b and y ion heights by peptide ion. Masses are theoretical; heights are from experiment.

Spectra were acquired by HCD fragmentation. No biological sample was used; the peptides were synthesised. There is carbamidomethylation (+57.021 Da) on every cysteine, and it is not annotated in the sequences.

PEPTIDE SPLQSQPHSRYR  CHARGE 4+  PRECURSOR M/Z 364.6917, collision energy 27
175.119 4 y1
185.092 6 b2
272.481 7 y6+++
291.161 4 y4++
298.176 2 b3
338.182 1 y2
344.177 1 y8+++
359.691 12 y5++
386.864 2 y9+++
408.217 100 y6++
424.558 2 y10+++
426.235 7 b4
456.909 4 y11+++
472.246 4 y7++
513.267 2 b5
515.763 43 y8++
579.792 28 y9++
581.315 2 y4
636.334 8 y10++

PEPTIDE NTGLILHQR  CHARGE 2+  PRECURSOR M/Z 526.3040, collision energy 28
175.119 14 y1
216.098 39 b2
273.119 52 b3
277.164 5 y4++
303.178 20 y2
333.706 5 y5++
386.203 30 b4
390.248 7 y6++
418.759 27 y7++
440.236 59 y3
469.283 34 y8++
499.287 7 b5
553.320 100 y4
612.372 2 b6
666.405 98 y5
749.430 7 b7
779.489 32 y6
836.510 82 y7
877.489 2 b8
937.558 7 y8

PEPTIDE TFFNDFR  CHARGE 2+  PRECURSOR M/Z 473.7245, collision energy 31
175.119 7 y1
249.123 17 b2
322.187 66 y2
437.214 6 y3
551.257 24 y4
698.326 100 y5
845.394 7 y6

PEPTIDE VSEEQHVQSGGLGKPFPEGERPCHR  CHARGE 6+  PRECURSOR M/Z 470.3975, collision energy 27
175.119 9 y1
187.108 10 b2
304.480 2 y7+++
363.185 3 y5++
379.845 10 y9+++
405.193 2 b7++
427.706 2 y6++
456.217 55 y7++
461.219 13 y11+++
469.222 4 b8++
503.918 3 y12+++
512.738 4 b9++
520.738 26 y8++
522.925 11 y13+++
541.249 3 b10++
560.619 5 y14+++
560.950 14 b16+++
569.261 44 y4
569.760 28 b11++
579.627 14 y15+++
593.300 1 b17+++
598.634 16 y16+++
626.302 14 b12++
627.644 19 y17+++
642.799 6 y10++
654.813 3 b13++
670.331 5 y18+++
691.325 100 y11++
703.353 5 y19+++
710.310 5 b6
749.040 3 y20+++
755.373 1 y12++
783.883 6 y13++
809.379 2 b7
1040.469 1 y8

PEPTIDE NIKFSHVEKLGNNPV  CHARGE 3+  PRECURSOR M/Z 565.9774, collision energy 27
215.139 100 y2
228.134 9 b2
329.182 3 y3
364.198 11 b6++
413.732 5 b7++
478.253 3 b8++
485.272 3 y9++
503.298 2 b4
542.301 2 b9++
553.801 2 y10++
590.330 3 b5
597.317 2 y11++
598.843 3 b10++
613.330 1 y6
627.354 3 b11++
670.852 7 y12++
684.375 20 b12++
727.389 10 b6
734.899 40 y13++
741.397 57 b13++
791.441 3 y14++
826.457 2 b7
870.468 9 y8
955.500 2 b8
969.536 4 y9

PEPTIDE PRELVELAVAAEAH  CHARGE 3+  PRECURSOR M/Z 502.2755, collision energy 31
156.077 100 y1
227.114 39 y2
248.648 2 b4++
249.619 3 y5++
254.161 3 b2
298.182 5 b5++
299.153 8 y6++
356.156 14 y3
362.703 28 b6++
383.204 3 b3
419.245 34 b7++
427.194 48 y4
454.764 14 b8++
496.288 19 b4
498.231 93 y5
504.298 2 b9++
595.356 21 b5
597.299 47 y6
668.336 26 y7
724.399 94 b6
781.420 5 y8
837.483 37 b7
908.520 62 b8
1007.588 3 b9

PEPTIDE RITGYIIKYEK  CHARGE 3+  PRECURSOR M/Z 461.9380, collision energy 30
147.113 13 y1
270.192 1 b2
276.155 7 y2
284.160 6 y4++
296.166 1 b5++
340.703 15 y5++
371.240 3 b3
397.245 7 y6++
428.262 43 b4
439.219 34 y3
554.829 7 b9++
567.314 44 y4
591.325 100 b5
619.351 9 b10++
680.398 49 y5
704.409 44 b6
793.482 10 y6
817.493 18 b7
945.588 3 b8

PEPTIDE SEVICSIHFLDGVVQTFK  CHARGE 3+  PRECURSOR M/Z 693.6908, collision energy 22
147.113 2 y1
217.082 79 b2
294.181 2 y2
316.150 44 b3
395.229 2 y3
429.234 12 b4
463.724 2 b8++
523.287 4 y4
537.258 4 b9++
589.265 2 b5
593.800 4 b10++
622.356 19 y5
645.846 7 y11++
651.313 6 b11++
679.824 4 b12++
702.388 4 y12++
721.424 2 y6
729.358 4 b13++
745.904 14 y13++
778.446 11 y7
825.919 79 y14++
882.461 90 y15++
893.473 16 y8
926.440 1 b8
931.995 100 y16++
1006.557 3 y9
1073.508 2 b9
1153.625 2 y10
1358.641 1 b12

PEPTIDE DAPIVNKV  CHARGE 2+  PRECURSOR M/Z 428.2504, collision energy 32
118.086 22 y1
187.071 18 b2
246.181 25 y2
284.124 6 b3
335.218 100 y6++
360.224 35 y3
397.208 2 b4
459.293 58 y4
572.377 36 y5
669.429 27 y6

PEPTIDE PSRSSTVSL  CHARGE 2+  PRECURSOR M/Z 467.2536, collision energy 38
132.102 79 y1
185.092 7 b2
219.134 96 y2
258.132 2 b5++
308.656 11 b6++
341.193 13 b3
515.257 12 b5
616.305 100 b6
715.373 38 b7
749.415 3 y7
802.405 14 b8
836.447 21 y8

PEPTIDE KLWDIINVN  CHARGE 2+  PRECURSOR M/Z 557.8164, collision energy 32
133.061 100 y1
232.129 21 y2
242.186 7 b2
428.266 8 b3
543.293 25 b4
656.377 80 b5
769.461 54 b6
883.504 60 b7
982.572 16 b8